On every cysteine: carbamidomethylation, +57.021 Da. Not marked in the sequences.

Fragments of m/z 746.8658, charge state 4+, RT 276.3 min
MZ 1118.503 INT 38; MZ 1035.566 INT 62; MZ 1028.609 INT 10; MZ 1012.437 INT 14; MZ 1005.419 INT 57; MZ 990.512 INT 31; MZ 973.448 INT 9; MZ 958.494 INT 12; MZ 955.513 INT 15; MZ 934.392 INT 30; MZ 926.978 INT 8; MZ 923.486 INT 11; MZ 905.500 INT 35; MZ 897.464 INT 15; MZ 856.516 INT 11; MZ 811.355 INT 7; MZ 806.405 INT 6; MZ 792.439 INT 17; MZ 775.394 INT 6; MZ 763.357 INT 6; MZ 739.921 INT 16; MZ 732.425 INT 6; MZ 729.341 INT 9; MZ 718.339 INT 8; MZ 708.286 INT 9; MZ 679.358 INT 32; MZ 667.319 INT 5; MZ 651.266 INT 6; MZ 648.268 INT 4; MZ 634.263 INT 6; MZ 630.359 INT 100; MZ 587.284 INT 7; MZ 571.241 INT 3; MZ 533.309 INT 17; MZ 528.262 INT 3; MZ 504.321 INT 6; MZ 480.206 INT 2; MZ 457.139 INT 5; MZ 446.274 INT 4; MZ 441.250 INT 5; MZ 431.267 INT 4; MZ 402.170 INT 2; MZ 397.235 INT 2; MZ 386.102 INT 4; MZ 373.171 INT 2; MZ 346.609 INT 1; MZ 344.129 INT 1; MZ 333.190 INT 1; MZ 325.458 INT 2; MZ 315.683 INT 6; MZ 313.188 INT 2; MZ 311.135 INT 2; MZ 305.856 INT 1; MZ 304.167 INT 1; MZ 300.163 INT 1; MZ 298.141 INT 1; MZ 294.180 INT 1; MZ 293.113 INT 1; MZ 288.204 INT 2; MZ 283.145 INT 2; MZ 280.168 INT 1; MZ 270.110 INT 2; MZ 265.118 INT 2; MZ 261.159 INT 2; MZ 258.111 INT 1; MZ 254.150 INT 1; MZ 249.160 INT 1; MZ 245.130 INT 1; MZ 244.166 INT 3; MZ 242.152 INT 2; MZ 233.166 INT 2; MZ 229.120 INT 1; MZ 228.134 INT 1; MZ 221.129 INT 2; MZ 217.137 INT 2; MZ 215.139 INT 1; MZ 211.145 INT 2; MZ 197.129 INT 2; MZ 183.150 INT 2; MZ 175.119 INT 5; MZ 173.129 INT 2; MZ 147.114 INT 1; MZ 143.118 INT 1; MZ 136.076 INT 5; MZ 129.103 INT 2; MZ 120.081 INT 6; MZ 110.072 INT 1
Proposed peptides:
1. KEDYDGPEAIYFFEDHTALIPSLSAR (confidence 99%)
Formula: C136H198N32O44; Error: +3.4 ppm; Explained intensity: 45%; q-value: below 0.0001; Order taken from the database: K1-D3, Y4-D5, P7-E8, Y11-H16, T17-I20, S24-A25
Fragment ions: 110.07 = Imm-H | 120.08 = Imm-F | 136.08 = Imm-Y | 175.12 = y1 | 183.15 = int IP-28 | 211.15 = int IP | 270.11 = int DGP | 298.14 = int PEA | 315.68 = y6^2 | 333.19 = y3 | 373.17 = b3 | 446.27 = y4 | 533.31 = y5 | 630.36 = y6 | 651.27 = b5 | 708.29 = b6 | 934.39 = b8 | 990.51 = y17^2 | 1005.42 = b9 | 1028.61 = y10 | 1118.50 = b10

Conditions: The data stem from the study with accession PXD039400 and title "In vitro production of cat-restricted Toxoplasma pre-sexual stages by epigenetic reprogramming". The study's record names Homo sapiens and Toxoplasma gondii RH. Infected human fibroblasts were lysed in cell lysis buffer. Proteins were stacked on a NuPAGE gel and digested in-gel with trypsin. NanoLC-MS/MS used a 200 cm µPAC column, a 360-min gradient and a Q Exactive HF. Proteins were cut into peptides with trypsin. The instrument in this experiment was Q Exactive HF.